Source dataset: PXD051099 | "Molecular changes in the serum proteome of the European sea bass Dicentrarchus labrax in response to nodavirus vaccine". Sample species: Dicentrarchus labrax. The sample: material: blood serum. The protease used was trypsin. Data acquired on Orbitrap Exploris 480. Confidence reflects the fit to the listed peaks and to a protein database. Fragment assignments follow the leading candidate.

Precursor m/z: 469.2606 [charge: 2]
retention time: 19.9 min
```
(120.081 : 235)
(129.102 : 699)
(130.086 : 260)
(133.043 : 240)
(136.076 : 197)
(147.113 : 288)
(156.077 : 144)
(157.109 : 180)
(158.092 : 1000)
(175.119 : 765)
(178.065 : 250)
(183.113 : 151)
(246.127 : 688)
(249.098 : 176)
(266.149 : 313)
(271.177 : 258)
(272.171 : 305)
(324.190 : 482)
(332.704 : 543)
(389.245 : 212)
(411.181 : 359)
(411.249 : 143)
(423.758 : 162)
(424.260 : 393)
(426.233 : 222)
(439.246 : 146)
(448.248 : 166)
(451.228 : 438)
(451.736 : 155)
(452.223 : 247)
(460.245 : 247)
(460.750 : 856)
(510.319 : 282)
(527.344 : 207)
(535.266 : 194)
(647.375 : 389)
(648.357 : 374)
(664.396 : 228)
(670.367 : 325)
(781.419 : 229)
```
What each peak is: y1 +R (175.119) | y2 +P (272.171) | y4 +VR (527.344) | y5 +H (664.396) | y5++ (332.704) | y6++ +L (389.245) | b3 +C(cam)LH (411.181) | y1-H2O (157.109) | y1-NH3 (158.092) | y3-NH3 (411.249) | y4-NH3 (510.319) | y5-NH3 (647.375) | y5-NH3++ (324.190) | a1 (133.043) | a2 (246.127) | prec-NH3++ (460.750)
Putative IDs:
1) C(cam)LHVRPR (98%)
Theoretical neutral mass: 936.5076 Da | Bonds covered: 5 of 6 | From protein: Alpha-2-macroglobulin (LOC127362165, A0A8P4G730) | Protein positions: 651-657 | Cleavage: one end was not made by the enzyme | Stretches of unproven order: V4-R5